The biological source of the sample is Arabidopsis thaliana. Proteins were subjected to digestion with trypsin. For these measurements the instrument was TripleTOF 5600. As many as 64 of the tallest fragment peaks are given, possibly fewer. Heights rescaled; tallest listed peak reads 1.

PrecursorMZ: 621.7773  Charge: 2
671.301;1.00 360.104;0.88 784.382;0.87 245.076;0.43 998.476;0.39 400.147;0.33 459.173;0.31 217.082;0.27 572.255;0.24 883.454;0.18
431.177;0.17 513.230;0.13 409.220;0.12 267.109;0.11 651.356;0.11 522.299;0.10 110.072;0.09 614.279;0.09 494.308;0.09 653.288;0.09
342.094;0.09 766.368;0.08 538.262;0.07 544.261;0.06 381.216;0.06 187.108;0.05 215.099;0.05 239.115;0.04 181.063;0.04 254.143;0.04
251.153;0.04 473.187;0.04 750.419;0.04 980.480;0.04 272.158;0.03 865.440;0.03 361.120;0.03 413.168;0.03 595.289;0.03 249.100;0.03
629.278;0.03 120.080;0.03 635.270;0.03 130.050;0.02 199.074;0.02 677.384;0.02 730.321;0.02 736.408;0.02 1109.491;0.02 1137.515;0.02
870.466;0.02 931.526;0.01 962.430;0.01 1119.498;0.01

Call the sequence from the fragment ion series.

Precursor m/z = 621.7773, charge = 2+, neutral mass = 1241.540 Da.

Starting from water plus a proton (19.018), the y series reads from the C-terminus:
y ion 400.147: +381.129 = an open gap
y ion 513.230: +113.083 = L/I
y ion 614.279: +101.049 = T
y ion 671.301: +57.022 = G
y ion 784.382: +113.081 = L/I
y ion 883.454: +99.072 = V
y ion 998.476: +115.022 = D
Step from the final y ion to the whole peptide (MH+): 244.07 = possibly D + E, or M(+15.99) + P (order not shown)

b ions in order from the N-terminus, measured from a proton (1.007):
b2 245.076: +244.069 = possibly D + E, or M(+15.99) + P (order not shown)
b3 360.104: +115.028 = D
b4 459.173: +99.069 = V
b5 572.255: +113.082 = L/I
b6 629.278: +57.023 = G
b7 730.321: +101.043 = T
b9 980.480: +250.159 = possibly H + L/I (order not shown)
How far from the last b ion to MH+ minus water? 244.06 = possibly D + E (order not shown)

The complement of y 400.147 lies 137.07 from b 980.480: H

What the steps support is (244.069 Da)DVLGTLH(244.06 Da); they leave the rest open. L = Leu or Ile.

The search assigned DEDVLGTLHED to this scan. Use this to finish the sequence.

DE weighs 244.070, for the gap of 244.069.
ED weighs 244.070, for the gap of 244.06.
Whole peptide: calculated 1241.541 Da, measured 1241.540.

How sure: very high, 99%
Ions assigned:
m/z 110.072: immonium H
m/z 217.082: a2
m/z 239.115: int. HE-CO
m/z 245.076: b2
m/z 249.100: int. HE-H2O
m/z 251.153: int. LH
m/z 267.109: int. HE
m/z 272.158: int. LGT
m/z 342.094: b3-H2O
m/z 360.104: b3
m/z 400.147: y3
m/z 409.220: int. GTLH
m/z 431.177: a4
m/z 459.173: b4
m/z 513.230: y4
m/z 544.261: a5
m/z 572.255: b5
m/z 614.279: y5
m/z 629.278: b6
m/z 653.288: y6-H2O
m/z 671.301: y6
m/z 730.321: b7
m/z 766.368: y7-H2O
m/z 784.382: y7
m/z 865.440: y8-H2O
m/z 883.454: y8
m/z 980.480: b9
m/z 998.476: y9